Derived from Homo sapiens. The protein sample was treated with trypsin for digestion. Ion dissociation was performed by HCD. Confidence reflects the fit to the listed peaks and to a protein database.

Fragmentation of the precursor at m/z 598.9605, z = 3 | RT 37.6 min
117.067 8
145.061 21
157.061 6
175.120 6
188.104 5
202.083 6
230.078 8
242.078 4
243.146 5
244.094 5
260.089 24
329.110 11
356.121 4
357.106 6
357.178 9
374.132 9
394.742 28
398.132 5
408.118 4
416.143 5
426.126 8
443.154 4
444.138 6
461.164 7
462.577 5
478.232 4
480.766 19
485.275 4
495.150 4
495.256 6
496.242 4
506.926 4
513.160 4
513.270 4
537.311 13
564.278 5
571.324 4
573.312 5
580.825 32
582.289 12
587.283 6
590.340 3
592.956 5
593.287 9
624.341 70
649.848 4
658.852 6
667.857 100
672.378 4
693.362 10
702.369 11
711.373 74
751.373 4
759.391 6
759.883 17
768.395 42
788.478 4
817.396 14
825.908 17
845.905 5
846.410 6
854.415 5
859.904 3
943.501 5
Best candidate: SGDNSSSSLGDVVTGTRR (confidence 0.99)
Monoisotopic mass: 1793.8504 Da
Matched intensity: 80%
Protein match: Voltage-dependent L-type calcium channel subunit beta-1 (CACNB1, Q02641)
Location: 186-203
Explained peaks: 117.067 is a2, 145.061 is b2, 175.120 is y1, 202.083 is NS internal, 230.078 is DN internal, 242.078 is b3-H2O, 260.089 is b3, 356.121 is b4-H2O, 357.106 is b4-NH3, 374.132 is b4, 394.742 is y7^2, 443.154 is b5-H2O, 444.138 is b5-NH3, 461.164 is b5, 480.766 is y9^2, 537.311 is y10^2, 573.312 is y5-NH3, 580.825 is y11^2, 590.340 is y5, 592.956 is p-H2O^3, 593.287 is p-NH3^3, 624.341 is y12^2, 658.852 is y13-H2O^2, 667.857 is y13^2, 672.378 is y6-NH3, 702.369 is y14-H2O^2, 711.373 is y14^2, 759.391 is y15-H2O^2, 759.883 is y15-NH3^2, 768.395 is y15^2, 788.478 is y7, 817.396 is y16-NH3^2, 825.908 is y16^2, 845.905 is y17-NH3^2, 846.410 is y17-NH3^2 13C, 854.415 is y17^2, 943.501 is y9-NH3